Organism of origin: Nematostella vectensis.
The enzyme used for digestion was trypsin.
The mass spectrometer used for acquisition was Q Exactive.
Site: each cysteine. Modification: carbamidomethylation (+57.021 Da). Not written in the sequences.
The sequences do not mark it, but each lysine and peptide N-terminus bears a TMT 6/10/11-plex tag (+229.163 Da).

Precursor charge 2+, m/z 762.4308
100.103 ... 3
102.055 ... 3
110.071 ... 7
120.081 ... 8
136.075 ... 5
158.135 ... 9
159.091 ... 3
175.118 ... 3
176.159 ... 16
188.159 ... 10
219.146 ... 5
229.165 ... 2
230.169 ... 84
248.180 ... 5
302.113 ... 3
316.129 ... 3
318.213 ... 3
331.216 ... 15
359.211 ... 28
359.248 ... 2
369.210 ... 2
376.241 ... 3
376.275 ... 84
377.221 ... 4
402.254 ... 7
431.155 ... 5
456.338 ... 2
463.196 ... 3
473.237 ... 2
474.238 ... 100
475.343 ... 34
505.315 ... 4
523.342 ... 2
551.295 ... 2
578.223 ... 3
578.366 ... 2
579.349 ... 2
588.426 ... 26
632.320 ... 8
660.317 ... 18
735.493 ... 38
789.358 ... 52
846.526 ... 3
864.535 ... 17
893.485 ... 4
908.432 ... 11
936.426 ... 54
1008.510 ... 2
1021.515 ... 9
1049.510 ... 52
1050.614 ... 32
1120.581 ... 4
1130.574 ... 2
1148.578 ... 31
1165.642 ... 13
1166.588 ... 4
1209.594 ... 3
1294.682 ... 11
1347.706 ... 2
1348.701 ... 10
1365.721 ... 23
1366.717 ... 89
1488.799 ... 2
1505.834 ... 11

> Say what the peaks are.
102.06 -> immonium E | 120.08 -> immonium F | 159.09 -> immonium W | 230.17 -> tag ion | 302.11 -> int DW | 316.13 -> int WE | 331.22 -> a1 | 359.21 -> b1 | 359.25 -> y1-NH3 | 376.28 -> y1 | 431.16 -> int DWE | 463.20 -> int WEF | 474.24 -> b2 | 475.34 -> y2 | 578.22 -> int DWEF | 588.43 -> y3 | 632.32 -> a3 | 660.32 -> b3 | 735.49 -> y4 | 789.36 -> b4 | 846.53 -> y5-H2O | 864.54 -> y5 | 908.43 -> a5 | 936.43 -> b5 | 1021.52 -> a6 | 1049.51 -> b6 | 1050.61 -> y6 | 1120.58 -> a7 | 1130.57 -> b7-H2O | 1148.58 -> b7 | 1165.64 -> y7

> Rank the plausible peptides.
EDWEFLVK (very high, 99%)

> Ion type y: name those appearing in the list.
y1, y2, y3, y4, y5, y6 and y7.

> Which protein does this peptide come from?
CobW/HypB/UreG nucleotide-binding domain-containing protein (NEMVEDRAFT_v1g110033, A7S9M1), residues 77 to 84 (not unique: other genes encoding it, 1).

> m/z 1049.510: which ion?
The peak at m/z 1049.510 is assigned to b6, which represents the first 6 residues (EDWEFL), charge 1+.

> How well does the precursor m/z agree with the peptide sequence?
m/z calculated: 762.4291. Resulting error: +2.2 ppm.